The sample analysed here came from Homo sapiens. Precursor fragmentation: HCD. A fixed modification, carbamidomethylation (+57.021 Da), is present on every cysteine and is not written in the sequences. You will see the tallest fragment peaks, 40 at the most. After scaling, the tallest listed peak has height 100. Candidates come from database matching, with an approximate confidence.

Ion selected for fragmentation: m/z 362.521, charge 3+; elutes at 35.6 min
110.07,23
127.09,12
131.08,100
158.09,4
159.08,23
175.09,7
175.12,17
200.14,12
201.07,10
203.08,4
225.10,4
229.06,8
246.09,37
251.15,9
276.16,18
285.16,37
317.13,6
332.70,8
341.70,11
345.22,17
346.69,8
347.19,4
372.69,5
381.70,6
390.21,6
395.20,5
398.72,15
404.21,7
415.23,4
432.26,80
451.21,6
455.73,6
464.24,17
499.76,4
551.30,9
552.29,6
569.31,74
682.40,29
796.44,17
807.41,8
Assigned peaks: 175.12 = y(1) +R; 345.22 = y(3) +GL; 432.26 = y(4) +S; 569.31 = y(5) +H; 285.16 = y(5)++; 682.40 = y(6) +L; 341.70 = y(6)++; 796.44 = y(7) +N; 398.72 = y(7)++; 464.24 = y(8)++ +M; 499.76 = y(9)++ +A; 159.08 = b(2) +SA; 158.09 = y(1)-NH3; 415.23 = y(4)-NH3; 551.30 = y(5)-H2O; 552.29 = y(5)-NH3; 276.16 = y(5)-H2O++; 332.70 = y(6)-H2O++; 390.21 = y(7)-NH3++; 455.73 = y(8)-NH3++; 131.08 = a(2); 175.09 = AM-CO internal; 203.08 = AM internal; 225.10 = HS internal; 246.09 = MN internal; 251.15 = LH internal; 317.13 = AMN internal; 395.20 = LHSG internal; 110.07 = imm H
Best match: SAMNLHSGLR
Confidence: 0.99
Other contenders: none in contention
Modifications: none; Calculated mass: 1084.5448 Da; Matched intensity: 87%; Backbone bonds with an ion: 8 of 9; Neutral mass: 1084.541 Da; Order taken from the database: G8-L9